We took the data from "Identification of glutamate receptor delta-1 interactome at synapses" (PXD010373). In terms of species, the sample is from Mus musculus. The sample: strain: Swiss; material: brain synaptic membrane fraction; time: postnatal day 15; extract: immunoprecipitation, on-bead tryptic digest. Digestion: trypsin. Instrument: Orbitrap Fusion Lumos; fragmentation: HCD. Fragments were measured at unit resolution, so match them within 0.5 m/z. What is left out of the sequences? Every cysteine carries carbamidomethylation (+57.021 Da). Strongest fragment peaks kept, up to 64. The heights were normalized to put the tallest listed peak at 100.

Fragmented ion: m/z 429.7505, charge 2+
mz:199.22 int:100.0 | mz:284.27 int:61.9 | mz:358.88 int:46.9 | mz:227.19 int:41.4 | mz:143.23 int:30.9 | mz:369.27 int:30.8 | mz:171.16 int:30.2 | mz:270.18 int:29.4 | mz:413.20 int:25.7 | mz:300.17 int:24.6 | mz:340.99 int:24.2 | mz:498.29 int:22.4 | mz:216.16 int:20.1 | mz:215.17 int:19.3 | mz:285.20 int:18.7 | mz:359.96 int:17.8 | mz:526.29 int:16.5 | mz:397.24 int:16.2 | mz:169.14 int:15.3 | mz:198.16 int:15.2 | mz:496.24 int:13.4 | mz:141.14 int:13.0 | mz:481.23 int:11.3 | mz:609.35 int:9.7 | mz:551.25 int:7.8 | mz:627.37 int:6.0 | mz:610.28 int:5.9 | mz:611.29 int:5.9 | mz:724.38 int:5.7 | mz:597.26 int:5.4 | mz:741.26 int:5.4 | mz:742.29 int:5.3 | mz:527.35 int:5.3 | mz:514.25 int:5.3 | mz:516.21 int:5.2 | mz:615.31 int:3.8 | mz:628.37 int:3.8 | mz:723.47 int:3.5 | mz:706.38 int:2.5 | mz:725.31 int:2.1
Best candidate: LLGLETNV
Assignment confidence: very strong
PTMs: none
Molecular formula: C38H67N9O13
Calculated mass: 857.4858 Da
Error: +0.7 ppm
Explained intensity: 43%
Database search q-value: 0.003
Protein: Rho guanine nucleotide exchange factor 26 (Arhgef26, D3YYY8)
Location: 862-869
Organism: Mus musculus
Precursor neutral mass: 857.486 Da
Annotation: {"a2": 199.22, "y2-NH3": 215.17, "b2": 227.19, "b3": 284.27, "b4": 397.24, "a5": 498.29, "b5": 526.29, "b5 13C": 527.35, "b6-H2O": 609.35, "y6-NH3": 615.31, "b6": 627.37, "b7-H2O": 723.47, "b7-NH3": 724.38, "b7-NH3 13C": 725.31, "b7": 741.26}